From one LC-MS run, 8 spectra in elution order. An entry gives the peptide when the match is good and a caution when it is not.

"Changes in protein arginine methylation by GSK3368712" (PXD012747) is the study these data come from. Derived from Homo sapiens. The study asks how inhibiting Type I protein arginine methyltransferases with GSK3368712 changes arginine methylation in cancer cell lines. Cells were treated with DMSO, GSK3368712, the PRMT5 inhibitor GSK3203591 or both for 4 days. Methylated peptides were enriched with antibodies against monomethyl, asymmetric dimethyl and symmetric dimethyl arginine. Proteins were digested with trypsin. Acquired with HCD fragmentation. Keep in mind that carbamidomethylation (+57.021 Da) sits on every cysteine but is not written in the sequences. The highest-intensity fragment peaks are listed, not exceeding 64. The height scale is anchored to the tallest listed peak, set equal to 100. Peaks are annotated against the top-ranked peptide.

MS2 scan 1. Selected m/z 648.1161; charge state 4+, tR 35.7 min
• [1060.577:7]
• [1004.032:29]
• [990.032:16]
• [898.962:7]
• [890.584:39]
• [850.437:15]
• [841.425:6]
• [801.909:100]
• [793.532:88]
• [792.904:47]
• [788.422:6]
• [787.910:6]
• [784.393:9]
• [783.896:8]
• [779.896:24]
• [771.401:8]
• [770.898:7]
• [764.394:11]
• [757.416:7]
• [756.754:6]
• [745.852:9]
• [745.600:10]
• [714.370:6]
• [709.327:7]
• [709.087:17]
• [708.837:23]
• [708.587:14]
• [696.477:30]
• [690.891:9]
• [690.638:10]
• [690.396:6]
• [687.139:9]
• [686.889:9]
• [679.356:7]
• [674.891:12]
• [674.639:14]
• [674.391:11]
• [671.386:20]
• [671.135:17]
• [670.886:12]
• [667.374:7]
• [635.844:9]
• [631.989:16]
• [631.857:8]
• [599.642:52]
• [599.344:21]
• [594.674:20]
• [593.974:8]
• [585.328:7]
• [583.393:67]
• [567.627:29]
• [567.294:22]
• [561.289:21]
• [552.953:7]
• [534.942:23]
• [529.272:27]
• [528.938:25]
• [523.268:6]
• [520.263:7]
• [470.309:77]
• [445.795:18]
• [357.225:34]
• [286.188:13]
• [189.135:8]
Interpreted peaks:
y1 +R[Methyl] 189.135
y2 +P 286.188
y3 +A 357.225
y4 +L 470.309
y5 +L 583.393
y6 +L 696.477
y7 +P 793.532
y8 +P 890.584
y8++ 445.795
b11++ 635.844
b12++ +S 679.356
b15++ +STG 801.909
b15+++ 534.942
b16++ +P 850.437
b16+++ 567.294
b17++ +P 898.962
b17+++ 599.642
b18+++ +P 631.989
b19++ +L 1004.032
b20++ +L 1060.577
b14-H2O++ 764.394
b15-H2O++ 792.904
b16-H2O++ 841.425
b16+++ isotope 567.627
First choice: GAQQIHSIR[Methyl]QHSSTGPPPLLLAPR[Methyl], 0.35

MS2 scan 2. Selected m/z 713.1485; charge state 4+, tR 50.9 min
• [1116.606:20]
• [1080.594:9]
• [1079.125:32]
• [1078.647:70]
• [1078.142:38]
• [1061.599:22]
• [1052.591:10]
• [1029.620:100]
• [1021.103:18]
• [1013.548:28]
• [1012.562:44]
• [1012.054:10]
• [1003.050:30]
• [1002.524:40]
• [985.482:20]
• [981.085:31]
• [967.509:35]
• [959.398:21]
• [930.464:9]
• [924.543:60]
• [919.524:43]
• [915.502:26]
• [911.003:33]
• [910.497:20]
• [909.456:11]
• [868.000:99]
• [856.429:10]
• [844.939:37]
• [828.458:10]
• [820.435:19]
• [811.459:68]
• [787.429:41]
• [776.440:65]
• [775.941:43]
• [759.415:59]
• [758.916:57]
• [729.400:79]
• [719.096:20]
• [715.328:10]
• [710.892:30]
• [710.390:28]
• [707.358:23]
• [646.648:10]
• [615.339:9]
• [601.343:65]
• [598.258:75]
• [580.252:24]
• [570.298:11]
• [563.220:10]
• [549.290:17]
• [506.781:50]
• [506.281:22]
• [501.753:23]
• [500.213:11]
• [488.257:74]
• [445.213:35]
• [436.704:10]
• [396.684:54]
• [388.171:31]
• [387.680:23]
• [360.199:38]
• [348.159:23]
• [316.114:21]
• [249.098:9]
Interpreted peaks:
y3 +GQR 360.199
y4 +Q 488.257
y5 +I 601.343
y6 +Q 729.400
y8 +SV 915.502
y9 +P 1012.562
y9++ 506.781
y14++ 775.941
y15++ +A 811.459
y16++ +L 868.000
y17++ +L 924.543
y18++ +L 981.085
y19++ +P 1029.620
y20++ +P 1078.142
y20+++ 719.096
b6 598.258
b7++ +P 348.159
b8++ +P 396.684
b9++ +P 445.213
b10++ +L 501.753
b18++ 919.524
y19-NH3++ 1021.103
b2-NH3 249.098
b6-H2O 580.252
b8-H2O++ 387.680
b8-NH3++ 388.171
b9-NH3++ 436.704
b10-NH3 985.482
b11-H2O++ 549.290
b18-NH3++ 911.003
b20-NH3++ 1003.050
b21-NH3++ 1052.591
b22-NH3++ 1116.606
y14++ isotope 776.440
y20++ isotope 1078.647
First choice: QHSSTGPPPLLLAPR[Dimethyl]ASVPSVQIQGQR, 0.85
Calculated monoisotopic mass: 2848.5672 Da
Matched intensity: 69%
Order not shown by the fragments: Q1-G6, P14-V18, S20-V21, G25-R27

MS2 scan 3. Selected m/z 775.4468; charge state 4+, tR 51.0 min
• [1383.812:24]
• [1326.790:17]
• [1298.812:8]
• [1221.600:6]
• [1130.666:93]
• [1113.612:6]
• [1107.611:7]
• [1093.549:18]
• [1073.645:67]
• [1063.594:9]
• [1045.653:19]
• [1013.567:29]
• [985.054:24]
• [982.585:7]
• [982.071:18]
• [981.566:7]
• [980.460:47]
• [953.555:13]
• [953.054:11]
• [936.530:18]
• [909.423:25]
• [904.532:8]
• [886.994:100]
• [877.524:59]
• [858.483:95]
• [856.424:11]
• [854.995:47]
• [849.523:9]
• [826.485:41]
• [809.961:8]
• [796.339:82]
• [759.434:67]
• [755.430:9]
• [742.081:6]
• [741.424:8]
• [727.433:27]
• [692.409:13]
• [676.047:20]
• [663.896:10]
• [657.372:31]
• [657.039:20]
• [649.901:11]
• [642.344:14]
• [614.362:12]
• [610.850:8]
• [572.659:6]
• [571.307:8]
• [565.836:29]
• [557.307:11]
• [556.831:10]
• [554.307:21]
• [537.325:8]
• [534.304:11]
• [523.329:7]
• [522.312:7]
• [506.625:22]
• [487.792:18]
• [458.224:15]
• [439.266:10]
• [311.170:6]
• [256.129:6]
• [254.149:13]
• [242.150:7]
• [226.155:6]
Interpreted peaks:
y10 1107.611
y10++ 554.307
y11++ +L 610.850
y14++ +PTV 759.434
y14+++ 506.625
y15++ +T 809.961
y16++ +P 858.483
y16+++ 572.659
y17++ +G 886.994
y18++ +V 936.530
y19++ +P 985.054
y19+++ 657.039
y20++ +G 1013.567
y20+++ 676.047
y22+++ +PV 741.424
b9 877.524
b9++ 439.266
b10++ +P 487.792
b11 +V 1073.645
b11++ 537.325
b12 +G 1130.666
b12++ 565.836
b13++ +P 614.362
b14 +V 1326.790
b14++ 663.896
b15 +G 1383.812
b15++ 692.409
y4-NH3 522.312
y14-CH4SO++ 727.433
y16-CH4SO++ 826.485
y17-CH4SO++ 854.995
y18-CH4SO++ 904.532
y19-CH4SO++ 953.054
y20-CH4SO++ 981.566
b12-H2O++ 556.831
a11 1045.653
VAA internal 242.150
PVG internal 254.149
GPT internal 256.129
GPVG internal 311.170
y19+++ isotope 657.372
y19-CH4SO++ isotope 953.555
First choice: TPLGPR[Methyl]VAAPVGPVGPTPTVLPM[Oxidation]GAPVPR[Methyl]PR, 0.30

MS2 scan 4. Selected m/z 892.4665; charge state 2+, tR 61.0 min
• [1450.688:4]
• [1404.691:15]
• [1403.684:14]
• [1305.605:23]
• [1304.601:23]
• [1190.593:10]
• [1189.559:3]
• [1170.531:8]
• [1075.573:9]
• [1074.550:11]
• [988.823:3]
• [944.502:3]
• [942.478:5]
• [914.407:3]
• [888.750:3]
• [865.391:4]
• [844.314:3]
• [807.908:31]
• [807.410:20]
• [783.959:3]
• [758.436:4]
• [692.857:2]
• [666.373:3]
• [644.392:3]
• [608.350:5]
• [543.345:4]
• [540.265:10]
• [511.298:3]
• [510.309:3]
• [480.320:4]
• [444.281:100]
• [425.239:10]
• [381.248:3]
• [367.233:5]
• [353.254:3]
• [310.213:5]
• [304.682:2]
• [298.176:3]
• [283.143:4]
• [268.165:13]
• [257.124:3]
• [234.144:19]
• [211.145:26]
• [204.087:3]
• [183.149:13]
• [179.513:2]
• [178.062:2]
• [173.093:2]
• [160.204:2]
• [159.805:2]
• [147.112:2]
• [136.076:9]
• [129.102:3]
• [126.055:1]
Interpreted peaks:
y1 +K 147.112
y2 +S 234.144
y4 +PI 444.281
y5 +V 543.345
y6 +T 644.392
y7 +N 758.436
y10 +GGW[Oxidation] 1074.550
y12 +DD 1304.601
y13 +V 1403.684
y15++ +PL 807.410
b3 +GLP 268.165
b4 +L 381.248
b5 +V 480.320
y1-H2O 129.102
a4 353.254
LP-CO internal 183.149
LP internal 211.145
TVP internal 298.176
PLV internal 310.213
PLVD internal 425.239
PLVDD internal 540.265
y15++ isotope 807.908
y12 isotope 1305.605
y13 isotope 1404.691
First choice: GLPLVDDGGW[Oxidation]NTVPISK, 0.65

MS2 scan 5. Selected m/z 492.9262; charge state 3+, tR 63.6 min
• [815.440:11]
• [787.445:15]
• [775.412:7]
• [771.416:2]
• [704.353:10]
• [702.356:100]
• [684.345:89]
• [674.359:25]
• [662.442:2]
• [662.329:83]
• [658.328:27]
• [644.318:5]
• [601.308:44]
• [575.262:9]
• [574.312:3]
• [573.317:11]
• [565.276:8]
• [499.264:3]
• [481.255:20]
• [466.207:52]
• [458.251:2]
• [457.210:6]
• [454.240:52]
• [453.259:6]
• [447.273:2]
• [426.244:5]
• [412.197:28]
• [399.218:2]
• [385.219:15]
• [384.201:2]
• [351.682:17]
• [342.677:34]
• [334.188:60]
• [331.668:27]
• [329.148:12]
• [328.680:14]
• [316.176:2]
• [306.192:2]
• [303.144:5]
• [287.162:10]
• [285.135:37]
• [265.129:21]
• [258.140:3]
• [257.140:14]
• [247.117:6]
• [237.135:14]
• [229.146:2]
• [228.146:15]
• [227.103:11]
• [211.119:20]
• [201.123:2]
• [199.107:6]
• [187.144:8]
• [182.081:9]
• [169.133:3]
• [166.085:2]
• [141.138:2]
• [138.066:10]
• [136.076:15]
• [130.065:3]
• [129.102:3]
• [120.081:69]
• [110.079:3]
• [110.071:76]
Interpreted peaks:
y1 +Y 182.081
y2 +F 329.148
y3 +H 466.207
y4 +V 565.276
y5 +P 662.329
y5++ 331.668
y6 +L 775.412
b2 +AR 228.146
b4 +PE 454.240
b5 +F 601.308
b6 +T 702.356
b6++ 351.682
b7 +L 815.440
b2-NH3 211.119
b6-H2O 684.345
b6-H2O++ 342.677
b7-H2O++ 399.218
a4 426.244
a5 573.317
a6 674.359
a7 787.445
PE-CO internal 199.107
PE internal 227.103
VH internal 237.135
HF-CO internal 257.140
HF internal 285.135
PVH internal 334.188
VHF internal 384.201
LPVH internal 447.273
PVHF internal 481.255
immonium H 110.071
immonium F 120.081
immonium Y 136.076
First choice: ARPEFTLPVHFY, 0.99
Calculated monoisotopic mass: 1475.7561 Da
Matched intensity: 82%
Order not shown by the fragments: A1-R2, P3-E4

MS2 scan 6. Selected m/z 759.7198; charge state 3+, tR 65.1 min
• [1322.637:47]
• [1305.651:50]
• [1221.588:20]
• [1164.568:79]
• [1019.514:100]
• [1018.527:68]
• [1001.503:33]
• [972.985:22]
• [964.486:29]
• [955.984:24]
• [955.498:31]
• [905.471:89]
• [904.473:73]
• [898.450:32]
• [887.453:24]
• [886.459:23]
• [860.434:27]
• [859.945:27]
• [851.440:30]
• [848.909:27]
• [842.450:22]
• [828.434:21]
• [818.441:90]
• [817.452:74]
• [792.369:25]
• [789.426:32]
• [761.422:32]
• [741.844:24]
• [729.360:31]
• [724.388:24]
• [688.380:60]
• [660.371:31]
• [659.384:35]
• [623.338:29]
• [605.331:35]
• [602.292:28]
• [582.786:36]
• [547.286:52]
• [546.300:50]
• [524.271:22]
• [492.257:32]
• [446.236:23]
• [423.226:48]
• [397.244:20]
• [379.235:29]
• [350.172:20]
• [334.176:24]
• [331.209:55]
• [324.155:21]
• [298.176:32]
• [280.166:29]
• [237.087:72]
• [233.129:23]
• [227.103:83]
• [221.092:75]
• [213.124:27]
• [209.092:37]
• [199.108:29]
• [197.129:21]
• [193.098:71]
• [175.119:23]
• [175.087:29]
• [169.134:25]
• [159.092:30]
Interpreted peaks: no assignments
First choice: unknown

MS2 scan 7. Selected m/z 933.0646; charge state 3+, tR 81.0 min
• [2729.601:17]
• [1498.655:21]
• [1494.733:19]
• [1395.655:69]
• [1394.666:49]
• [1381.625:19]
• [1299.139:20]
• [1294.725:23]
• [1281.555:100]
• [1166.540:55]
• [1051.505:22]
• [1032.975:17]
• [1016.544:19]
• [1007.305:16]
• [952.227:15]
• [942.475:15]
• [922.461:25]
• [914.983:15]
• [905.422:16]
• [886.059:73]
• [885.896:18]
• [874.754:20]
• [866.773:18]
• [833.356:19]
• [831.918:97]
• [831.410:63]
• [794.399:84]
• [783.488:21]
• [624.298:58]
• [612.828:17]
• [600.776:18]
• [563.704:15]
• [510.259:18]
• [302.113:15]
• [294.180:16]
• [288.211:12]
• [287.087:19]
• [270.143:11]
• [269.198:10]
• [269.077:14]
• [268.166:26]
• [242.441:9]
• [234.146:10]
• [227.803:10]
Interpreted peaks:
y2 +FK 294.180
y4 +SE 510.259
y5 +N 624.298
y7 +GL 794.399
y8 +Q 922.461
y9 +E 1051.505
y10 +D 1166.540
y12 +TN 1381.625
b2 +WD 302.113
y14-NH3++ 833.356
First choice: WDEDSFYGLWDTNDEQGLNSEFK with an M+2 precursor, 0.90
Calculated monoisotopic mass: 2794.1671 Da
Matched intensity: 27%
Order not shown by the fragments: W1-D2, E3-D11, T12-N13, G17-L18, S20-E21, F22-K23

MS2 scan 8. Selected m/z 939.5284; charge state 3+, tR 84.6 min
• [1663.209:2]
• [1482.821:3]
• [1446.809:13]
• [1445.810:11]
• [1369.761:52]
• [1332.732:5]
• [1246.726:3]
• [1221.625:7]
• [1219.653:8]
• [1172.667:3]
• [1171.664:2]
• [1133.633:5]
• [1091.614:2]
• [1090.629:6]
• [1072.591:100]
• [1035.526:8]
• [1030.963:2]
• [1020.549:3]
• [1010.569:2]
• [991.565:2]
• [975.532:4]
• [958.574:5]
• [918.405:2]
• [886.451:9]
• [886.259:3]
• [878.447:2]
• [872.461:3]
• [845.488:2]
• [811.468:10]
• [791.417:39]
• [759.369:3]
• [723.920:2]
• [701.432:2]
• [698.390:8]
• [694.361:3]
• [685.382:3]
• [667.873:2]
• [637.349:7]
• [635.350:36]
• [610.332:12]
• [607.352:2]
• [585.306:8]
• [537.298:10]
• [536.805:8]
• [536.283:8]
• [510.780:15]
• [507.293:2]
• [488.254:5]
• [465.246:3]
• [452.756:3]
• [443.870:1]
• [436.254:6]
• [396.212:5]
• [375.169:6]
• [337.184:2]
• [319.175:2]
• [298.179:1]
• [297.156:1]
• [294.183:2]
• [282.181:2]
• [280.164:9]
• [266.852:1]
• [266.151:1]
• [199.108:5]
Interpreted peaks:
y7 637.349
y7++ 319.175
y8 +G 694.361
y9 +P 791.417
y9++ 396.212
y10++ +L 452.756
y11 +A 975.532
y12 +P 1072.591
y12++ 536.805
y13 +V 1171.664
y15 +PT 1369.761
y15++ 685.382
y22++ 1090.629
b4 297.156
b6 +PA 465.246
b7 +A 536.283
b8 +V 635.350
b10 +PI 845.488
b11 +I 958.574
b13 +NM[Oxidation] 1219.653
b14 +I 1332.732
b15 +L 1445.810
PT internal 199.108
APP internal 266.151
PTV-H2O internal 280.164
PAL internal 282.181
PTV internal 298.179
APPA internal 337.184
INM[Oxidation] internal 375.169
PPAAV internal 436.254
IINM[Oxidation] internal 488.254
PIINM[Oxidation] internal 585.306
PIINM[Oxidation]I internal 698.390
y13 isotope 1172.667
b15 isotope 1446.809
First choice: AGAPPAAVPIINM[Oxidation]ILPTVPALPGPGPGPGR with an M+2 precursor, 0.99
Calculated monoisotopic mass: 2813.5626 Da
Matched intensity: 76%
Order not shown by the fragments: A1-P4, P5-A6, P9-I10, N12-M13, P16-T17, P24-R30